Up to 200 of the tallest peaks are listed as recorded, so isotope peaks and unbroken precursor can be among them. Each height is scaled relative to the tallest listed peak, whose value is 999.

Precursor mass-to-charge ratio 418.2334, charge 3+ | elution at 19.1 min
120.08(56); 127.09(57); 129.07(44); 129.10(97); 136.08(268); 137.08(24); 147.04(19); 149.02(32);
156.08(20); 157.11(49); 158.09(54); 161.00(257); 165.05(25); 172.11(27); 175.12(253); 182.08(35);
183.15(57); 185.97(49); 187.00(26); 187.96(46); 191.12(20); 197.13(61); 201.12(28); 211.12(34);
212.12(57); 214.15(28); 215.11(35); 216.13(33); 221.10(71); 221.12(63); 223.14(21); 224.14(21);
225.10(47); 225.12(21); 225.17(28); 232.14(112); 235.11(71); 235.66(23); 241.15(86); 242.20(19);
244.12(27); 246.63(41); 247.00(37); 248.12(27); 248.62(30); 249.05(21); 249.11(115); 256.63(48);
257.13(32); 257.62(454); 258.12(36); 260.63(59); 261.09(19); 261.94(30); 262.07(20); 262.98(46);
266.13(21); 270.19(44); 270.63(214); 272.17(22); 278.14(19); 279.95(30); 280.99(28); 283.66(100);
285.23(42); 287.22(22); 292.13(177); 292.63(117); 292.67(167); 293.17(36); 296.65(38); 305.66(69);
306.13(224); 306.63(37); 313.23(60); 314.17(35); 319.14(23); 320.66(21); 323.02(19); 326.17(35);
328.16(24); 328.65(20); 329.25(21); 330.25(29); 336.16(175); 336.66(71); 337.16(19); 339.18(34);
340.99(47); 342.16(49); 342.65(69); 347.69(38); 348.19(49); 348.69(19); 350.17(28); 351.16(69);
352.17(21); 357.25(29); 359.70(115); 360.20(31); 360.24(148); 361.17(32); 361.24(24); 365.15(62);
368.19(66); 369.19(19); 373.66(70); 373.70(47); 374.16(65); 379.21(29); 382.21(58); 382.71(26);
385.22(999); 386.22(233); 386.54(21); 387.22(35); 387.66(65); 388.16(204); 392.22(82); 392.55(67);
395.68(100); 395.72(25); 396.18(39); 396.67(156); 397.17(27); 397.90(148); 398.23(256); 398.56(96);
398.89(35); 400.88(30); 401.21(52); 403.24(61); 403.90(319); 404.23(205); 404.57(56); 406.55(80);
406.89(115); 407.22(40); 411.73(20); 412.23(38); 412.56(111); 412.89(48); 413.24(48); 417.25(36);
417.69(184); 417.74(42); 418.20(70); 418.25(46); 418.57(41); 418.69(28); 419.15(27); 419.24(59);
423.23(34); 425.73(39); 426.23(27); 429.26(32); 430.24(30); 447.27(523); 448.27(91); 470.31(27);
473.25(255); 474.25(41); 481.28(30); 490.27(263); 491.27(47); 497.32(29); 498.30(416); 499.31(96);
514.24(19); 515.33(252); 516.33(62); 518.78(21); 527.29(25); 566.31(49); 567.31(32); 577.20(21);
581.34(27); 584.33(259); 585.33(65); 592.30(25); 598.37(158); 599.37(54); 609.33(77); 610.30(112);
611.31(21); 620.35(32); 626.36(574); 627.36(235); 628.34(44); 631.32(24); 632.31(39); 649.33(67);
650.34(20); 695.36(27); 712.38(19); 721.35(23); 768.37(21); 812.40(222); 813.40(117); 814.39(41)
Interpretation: RIDIQHSK(carb)GR, fairly high, 90%
PTMs: carbamylation on K8; Formula: C51H89N21O16; Calculated mass: 1251.6796 Da; Mass error: -1.0 ppm; Matched intensity: 29%; Bonds covered: 8 of 9; Source protein: Propionyl-CoA carboxylase beta chain, mitochondrial (PTSG_01235, F2U173); Observed mass: 1251.678 Da
Fragment annotation:
127.09  b2-NH3++
157.11  y1-H2O+
158.09  y1-NH3+
175.12  y1+
215.11  y2-NH3+
232.14  y2+
242.20  a2+
270.19  b2+
305.66  y5-NH3++
373.70  b6-NH3++
379.21  IQH internal
382.21  b6++
382.71  b6++ M+1
385.22  b3+
386.22  b3+ M+1
403.24  y3+
412.23  p-H2O+++
412.56  p-NH3+++
412.89  p-NH3+++ M+1
425.73  b7++
426.23  b7++ M+1
470.31  a4+
473.25  y4-NH3+
474.25  y4-NH3+ M+1
481.28  b4-NH3+
490.27  y4+
491.27  y4+ M+1
498.30  b4+
499.31  b4+ M+1
598.37  a5+
599.37  a5+ M+1
609.33  b5-NH3+
610.30  y5-NH3+
611.31  y5-NH3+ M+1
626.36  b5+

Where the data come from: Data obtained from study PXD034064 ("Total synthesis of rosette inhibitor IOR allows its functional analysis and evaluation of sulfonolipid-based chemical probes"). For digestion, trypsin was used.